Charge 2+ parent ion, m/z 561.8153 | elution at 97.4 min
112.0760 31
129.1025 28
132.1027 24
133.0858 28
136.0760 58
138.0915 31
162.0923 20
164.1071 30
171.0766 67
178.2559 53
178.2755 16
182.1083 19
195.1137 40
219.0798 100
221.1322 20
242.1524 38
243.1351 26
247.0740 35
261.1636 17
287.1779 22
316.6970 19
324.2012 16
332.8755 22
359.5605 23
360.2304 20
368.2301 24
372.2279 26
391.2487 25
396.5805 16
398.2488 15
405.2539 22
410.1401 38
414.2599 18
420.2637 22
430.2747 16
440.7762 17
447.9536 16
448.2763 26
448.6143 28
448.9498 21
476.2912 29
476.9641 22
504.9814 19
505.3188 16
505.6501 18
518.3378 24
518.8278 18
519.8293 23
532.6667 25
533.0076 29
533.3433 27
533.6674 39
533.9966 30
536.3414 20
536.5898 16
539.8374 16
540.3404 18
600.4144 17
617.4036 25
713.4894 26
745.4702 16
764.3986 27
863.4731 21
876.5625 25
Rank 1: DMYLKLVQL
Conf.: high, 99%
Calculated mass: 1121.6155 Da
Protein's organism: Homo sapiens
Measured neutral mass: 1121.616 Da
Fragment ions:
112.0760 31 n/a
129.1025 28 n/a
132.1027 24 y1
133.0858 28 n/a
136.0760 58 imm Y
138.0915 31 n/a
162.0923 20 n/a
164.1071 30 n/a
171.0766 67 n/a
178.2559 53 n/a
178.2755 16 n/a
182.1083 19 n/a
195.1137 40 n/a
219.0798 100 a2
221.1322 20 n/a
242.1524 38 y2-H2O
243.1351 26 y2-NH3
247.0740 35 b2
261.1636 17 n/a
287.1779 22 n/a
316.6970 19 n/a
324.2012 16 n/a
332.8755 22 n/a
359.5605 23 n/a
360.2304 20 n/a
368.2301 24 n/a
372.2279 26 n/a
391.2487 25 n/a
396.5805 16 n/a
398.2488 15 n/a
405.2539 22 internal YLK
410.1401 38 b3
414.2599 18 n/a
420.2637 22 n/a
430.2747 16 y7-NH3++
440.7762 17 n/a
447.9536 16 n/a
448.2763 26 n/a
448.6143 28 n/a
448.9498 21 n/a
476.2912 29 n/a
476.9641 22 n/a
504.9814 19 n/a
505.3188 16 n/a
505.6501 18 n/a
518.3378 24 internal YLKL
518.8278 18 n/a
519.8293 23 n/a
532.6667 25 n/a
533.0076 29 n/a
533.3433 27 n/a
533.6674 39 n/a
533.9966 30 n/a
536.3414 20 n/a
536.5898 16 n/a
539.8374 16 n/a
540.3404 18 n/a
600.4144 17 y5
617.4036 25 n/a
713.4894 26 y6
745.4702 16 n/a
764.3986 27 b6
863.4731 21 b7
876.5625 25 y7

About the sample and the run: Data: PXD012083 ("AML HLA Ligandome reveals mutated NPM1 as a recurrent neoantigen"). This one is from Homo sapiens. Conditions of this sample: clinical group: acute myeloid leukemia; extract: HLA-bound peptides (immunoprecipitation). Digestion: none; peptides measured without protease treatment. Acquired with HCD fragmentation.